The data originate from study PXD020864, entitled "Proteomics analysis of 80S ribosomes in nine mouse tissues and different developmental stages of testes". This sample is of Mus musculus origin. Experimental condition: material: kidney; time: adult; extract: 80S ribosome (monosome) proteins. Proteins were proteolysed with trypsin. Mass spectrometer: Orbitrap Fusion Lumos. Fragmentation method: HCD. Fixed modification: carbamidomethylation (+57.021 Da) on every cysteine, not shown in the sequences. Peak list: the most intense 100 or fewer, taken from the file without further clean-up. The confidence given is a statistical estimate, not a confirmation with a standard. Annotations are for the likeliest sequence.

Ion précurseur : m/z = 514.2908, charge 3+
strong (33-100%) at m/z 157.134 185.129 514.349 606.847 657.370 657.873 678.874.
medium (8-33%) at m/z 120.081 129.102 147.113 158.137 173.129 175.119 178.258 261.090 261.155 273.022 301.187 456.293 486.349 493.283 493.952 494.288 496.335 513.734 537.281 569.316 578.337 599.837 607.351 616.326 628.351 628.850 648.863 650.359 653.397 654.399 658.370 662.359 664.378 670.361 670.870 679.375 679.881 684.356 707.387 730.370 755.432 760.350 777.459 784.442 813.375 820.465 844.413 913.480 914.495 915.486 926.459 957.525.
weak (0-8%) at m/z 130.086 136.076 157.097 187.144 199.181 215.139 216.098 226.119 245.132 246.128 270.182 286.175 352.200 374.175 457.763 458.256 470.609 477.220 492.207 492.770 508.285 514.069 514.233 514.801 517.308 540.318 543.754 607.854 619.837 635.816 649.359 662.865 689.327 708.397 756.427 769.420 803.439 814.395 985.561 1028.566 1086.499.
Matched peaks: no assignments
Rank 1: unknown
Precursor neutral mass: 1539.851 Da